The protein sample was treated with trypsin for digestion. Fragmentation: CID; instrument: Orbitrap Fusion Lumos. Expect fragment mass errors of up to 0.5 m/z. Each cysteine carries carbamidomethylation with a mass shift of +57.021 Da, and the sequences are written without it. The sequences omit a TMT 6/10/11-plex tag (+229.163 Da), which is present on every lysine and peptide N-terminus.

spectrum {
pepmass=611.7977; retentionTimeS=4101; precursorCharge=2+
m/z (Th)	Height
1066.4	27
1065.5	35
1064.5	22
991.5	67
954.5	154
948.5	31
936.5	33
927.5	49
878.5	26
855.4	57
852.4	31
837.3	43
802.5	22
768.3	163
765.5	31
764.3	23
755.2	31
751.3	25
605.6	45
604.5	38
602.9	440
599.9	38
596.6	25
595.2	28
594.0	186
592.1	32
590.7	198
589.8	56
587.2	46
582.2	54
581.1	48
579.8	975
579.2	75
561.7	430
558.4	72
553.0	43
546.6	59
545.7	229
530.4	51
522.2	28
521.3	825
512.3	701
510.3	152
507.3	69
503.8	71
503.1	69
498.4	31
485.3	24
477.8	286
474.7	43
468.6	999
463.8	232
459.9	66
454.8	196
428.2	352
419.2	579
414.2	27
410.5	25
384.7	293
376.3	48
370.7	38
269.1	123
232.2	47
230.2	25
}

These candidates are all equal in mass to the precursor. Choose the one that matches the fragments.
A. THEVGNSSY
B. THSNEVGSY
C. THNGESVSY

C fits best. Compare the matched b and y ions: 6 for A, 6 for B and 12 for C.

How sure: 95%
Identified fragments: 269.1 -> y2 | 384.7 -> b5^2 | 428.2 -> b6^2 | 477.8 -> b7^2 | 521.3 -> b8^2 | 582.2 -> b3 | 602.9 -> parent-H2O^2 | 751.3 -> b5-NH3 | 755.2 -> y7 | 768.3 -> b5 | 855.4 -> b6 | 936.5 -> b7-H2O | 954.5 -> b7